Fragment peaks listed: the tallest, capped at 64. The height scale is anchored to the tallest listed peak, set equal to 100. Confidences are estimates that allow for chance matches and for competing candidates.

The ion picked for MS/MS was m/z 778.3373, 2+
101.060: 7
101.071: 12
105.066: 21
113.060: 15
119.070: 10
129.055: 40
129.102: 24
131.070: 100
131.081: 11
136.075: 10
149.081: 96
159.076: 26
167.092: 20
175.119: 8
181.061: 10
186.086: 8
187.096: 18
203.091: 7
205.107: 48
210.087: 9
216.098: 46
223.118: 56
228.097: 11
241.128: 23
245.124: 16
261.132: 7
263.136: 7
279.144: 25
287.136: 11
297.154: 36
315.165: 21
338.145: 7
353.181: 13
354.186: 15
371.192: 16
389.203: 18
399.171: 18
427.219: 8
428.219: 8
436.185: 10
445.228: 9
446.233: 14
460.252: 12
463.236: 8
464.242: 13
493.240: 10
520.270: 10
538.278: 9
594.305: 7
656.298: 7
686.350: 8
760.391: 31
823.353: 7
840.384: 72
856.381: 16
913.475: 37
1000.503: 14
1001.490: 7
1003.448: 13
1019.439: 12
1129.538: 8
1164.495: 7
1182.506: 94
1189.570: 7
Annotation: -
Best candidate: no confident match
Observed mass: 1554.660 Da

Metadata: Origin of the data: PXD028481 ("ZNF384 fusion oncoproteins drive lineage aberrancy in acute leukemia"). The specimen is from Homo sapiens. The sample was digested using trypsin. Tandem mass spectra were obtained on Q Exactive by means of HCD fragmentation.